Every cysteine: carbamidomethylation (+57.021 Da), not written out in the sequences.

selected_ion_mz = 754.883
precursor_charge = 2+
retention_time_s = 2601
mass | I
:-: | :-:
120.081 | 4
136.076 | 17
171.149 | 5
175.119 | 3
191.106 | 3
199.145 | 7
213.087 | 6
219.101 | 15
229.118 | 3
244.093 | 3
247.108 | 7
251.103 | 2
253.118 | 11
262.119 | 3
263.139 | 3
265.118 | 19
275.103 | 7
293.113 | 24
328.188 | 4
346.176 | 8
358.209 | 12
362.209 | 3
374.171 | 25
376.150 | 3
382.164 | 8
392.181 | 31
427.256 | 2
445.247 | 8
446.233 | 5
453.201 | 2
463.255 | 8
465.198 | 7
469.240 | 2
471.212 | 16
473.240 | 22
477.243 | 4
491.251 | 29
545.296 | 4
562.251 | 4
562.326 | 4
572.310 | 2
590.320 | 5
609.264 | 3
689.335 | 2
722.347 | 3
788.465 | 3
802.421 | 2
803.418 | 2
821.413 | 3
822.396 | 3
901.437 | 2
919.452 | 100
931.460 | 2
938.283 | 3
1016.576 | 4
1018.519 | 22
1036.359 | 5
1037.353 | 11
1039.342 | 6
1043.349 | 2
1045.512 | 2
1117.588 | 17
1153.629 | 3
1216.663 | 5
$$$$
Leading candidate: EYVVVPSTFEPNK
Match confidence: confident
Alternatives: none
Modifications: none; Elemental formula: C70H105N15O22; Calculated mass: 1507.7559 Da; Share of listed intensity explained: 69%; Backbone bonds with an ion: 6 of 12; Source protein: Calpain-1 catalytic subunit (CAPN1, P07384); Protein positions: 493-505; Residues whose order the peaks leave open: E1-Y2, S7-E10, P11-K13
Interpreted peaks: Imm-F (120.08), Imm-Y (136.08), VV-28 internal (171.15), VV internal (199.15), YV internal (263.14), a2 (265.12), b2-18 (275.10), b2 (293.11), y3 (358.21), YVV internal (362.21), b3-18 (374.17), b3 (392.18), a4 (463.26), STFE internal (465.20), y4-18 (469.24), b4-18 (473.24), b4 (491.25), PSTFE internal (562.25), a5 (562.33), b5-18 (572.31), b5 (590.32), y7 (822.40), y8-18 (901.44), y8 (919.45), y9 (1018.52), y10 (1117.59), y11 (1216.66)

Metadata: Species of origin: Homo sapiens. Fragmented by HCD.